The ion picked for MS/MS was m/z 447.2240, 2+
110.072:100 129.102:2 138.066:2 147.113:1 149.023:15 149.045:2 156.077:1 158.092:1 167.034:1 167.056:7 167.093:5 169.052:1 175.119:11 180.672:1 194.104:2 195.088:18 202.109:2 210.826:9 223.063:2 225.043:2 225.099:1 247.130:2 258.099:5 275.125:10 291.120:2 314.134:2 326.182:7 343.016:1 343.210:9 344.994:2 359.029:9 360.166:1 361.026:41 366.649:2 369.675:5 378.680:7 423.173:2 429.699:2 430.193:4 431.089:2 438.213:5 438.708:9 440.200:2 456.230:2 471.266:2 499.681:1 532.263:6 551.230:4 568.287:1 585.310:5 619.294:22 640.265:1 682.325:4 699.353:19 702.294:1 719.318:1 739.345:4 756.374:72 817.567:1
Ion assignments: 110.072 H immonium; 158.092 y1-NH3; 167.093 a2; 175.119 y1; 195.088 b2; 291.120 b3-H2O; 326.182 y3-NH3; 343.210 y3; 360.166 b7++; 423.173 b4; 438.213 precursor-H2O++; 438.708 precursor-NH3++; 471.266 y4; 551.230 b5; 568.287 y5-NH3; 585.310 y5; 682.325 y6-NH3; 699.353 y6; 702.294 b7-NH3; 719.318 b7; 739.345 y7-NH3; 756.374 y7
Leading candidate: HGNNQPAR
Posterior probability: 0.99
Calculated mass: 892.4264 Da; Mass error: +7.9 ppm; Bond coverage: 6 of 7; Protein match: Abl interactor 1 (ABI1, Q8IZP0); Taxon: Homo sapiens

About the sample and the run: Source species: Homo sapiens. Conditions of this sample: material: stimulated saliva; extract: LysC and trypsin digest; method: nano-LC C18 reversed phase, Q Exactive HF, top12 DDA HCD. Protease for the digest: trypsin. These are HCD spectra.